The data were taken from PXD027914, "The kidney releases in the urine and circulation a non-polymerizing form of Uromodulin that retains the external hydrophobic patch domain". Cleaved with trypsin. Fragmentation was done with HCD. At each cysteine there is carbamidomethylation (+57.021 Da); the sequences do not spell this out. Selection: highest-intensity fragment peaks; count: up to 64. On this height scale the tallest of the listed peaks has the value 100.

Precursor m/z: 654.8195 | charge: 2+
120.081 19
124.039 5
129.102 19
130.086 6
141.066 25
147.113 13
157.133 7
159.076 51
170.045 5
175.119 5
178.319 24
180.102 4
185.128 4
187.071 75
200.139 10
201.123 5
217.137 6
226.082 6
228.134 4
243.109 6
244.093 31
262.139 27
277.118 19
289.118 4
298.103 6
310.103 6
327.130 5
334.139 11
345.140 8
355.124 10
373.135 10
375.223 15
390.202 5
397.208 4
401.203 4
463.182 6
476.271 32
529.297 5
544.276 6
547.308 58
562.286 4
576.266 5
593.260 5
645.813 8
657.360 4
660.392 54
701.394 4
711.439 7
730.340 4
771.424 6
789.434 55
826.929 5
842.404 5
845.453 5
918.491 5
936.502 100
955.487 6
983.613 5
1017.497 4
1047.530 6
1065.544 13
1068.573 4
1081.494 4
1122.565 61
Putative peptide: GEGEFEIATIDK (50%); else GEGEFEIATLDK (50%)
Annotation for the first candidate:
120.081: F immonium
129.102: y1-18
130.086: y1-17
147.113: y1
157.133: IA-28 internal
159.076: a2
185.128: IA internal
187.071: b2
226.082: b3-18
244.093: b3
262.139: y2
277.118: EF internal
334.139: GEF internal
345.140: a4
355.124: b4-18
373.135: b4
375.223: y3
390.202: FEI internal
401.203: ATID internal
463.182: EGEF internal
476.271: y4
529.297: y5-18
547.308: y5
645.813: parent-18^2
660.392: y6
771.424: y7-18
789.434: y7
918.491: y8-18
936.502: y8
1047.530: y9-18
1065.544: y9
1122.565: y10